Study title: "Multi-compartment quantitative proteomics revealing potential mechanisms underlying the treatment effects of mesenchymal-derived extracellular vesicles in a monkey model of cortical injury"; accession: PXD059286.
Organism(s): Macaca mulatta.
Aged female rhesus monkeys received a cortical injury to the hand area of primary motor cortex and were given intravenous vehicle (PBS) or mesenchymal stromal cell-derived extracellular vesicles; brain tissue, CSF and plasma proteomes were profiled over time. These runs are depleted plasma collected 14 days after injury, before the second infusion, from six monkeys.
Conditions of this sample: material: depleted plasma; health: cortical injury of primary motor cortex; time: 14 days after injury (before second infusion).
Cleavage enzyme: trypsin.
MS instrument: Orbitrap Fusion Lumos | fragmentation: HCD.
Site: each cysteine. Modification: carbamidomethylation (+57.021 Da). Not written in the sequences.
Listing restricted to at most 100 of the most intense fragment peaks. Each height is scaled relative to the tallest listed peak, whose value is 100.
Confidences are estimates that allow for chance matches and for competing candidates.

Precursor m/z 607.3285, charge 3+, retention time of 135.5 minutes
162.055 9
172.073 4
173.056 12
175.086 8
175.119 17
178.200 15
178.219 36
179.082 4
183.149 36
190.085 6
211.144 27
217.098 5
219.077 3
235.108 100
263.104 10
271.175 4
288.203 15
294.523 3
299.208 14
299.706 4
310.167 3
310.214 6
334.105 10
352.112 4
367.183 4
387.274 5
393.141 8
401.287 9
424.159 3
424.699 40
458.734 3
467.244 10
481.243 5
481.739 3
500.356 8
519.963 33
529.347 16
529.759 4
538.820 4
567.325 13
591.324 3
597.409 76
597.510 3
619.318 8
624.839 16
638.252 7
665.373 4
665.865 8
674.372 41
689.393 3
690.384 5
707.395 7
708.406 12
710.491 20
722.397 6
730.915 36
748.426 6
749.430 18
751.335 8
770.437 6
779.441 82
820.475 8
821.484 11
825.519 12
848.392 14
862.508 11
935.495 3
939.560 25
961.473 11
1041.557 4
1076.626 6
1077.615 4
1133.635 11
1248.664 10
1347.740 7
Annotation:
175.119 → y1
288.203 → y2
387.274 → y3
500.356 → y4
597.409 → y5
299.208 → y5(2+)
710.491 → y6
825.519 → y7
939.560 → y8
1076.626 → y9
538.820 → y9(2+)
1133.635 → y10
567.325 → y10(2+)
1248.664 → y11
624.839 → y11(2+)
1347.740 → y12
674.372 → y12(2+)
730.915 → y13(2+)
779.441 → y14(2+)
519.963 → y14(3+)
263.104 → b2
271.175 → y2-NH3
665.373 → y12-H2O(2+)
665.865 → y12-NH3(2+)
722.397 → y13-NH3(2+)
770.437 → y14-H2O(2+)
235.108 → a2
173.056 → internal-DG
183.149 → internal-PL-CO
211.144 → internal-PL
310.214 → internal-PLV
424.159 → internal-DGHN
619.318 → internal-PLVDGH
Peptide call: DFPLVDGHNDLPLVLR - 99%
Chemical formula: C83H130N22O24
Calculated monoisotopic mass: 1818.9628 Da
From protein: Dipeptidase (EGK_12917, A0A8J8XBJ6)
Residues whose order the peaks leave open: D1-F2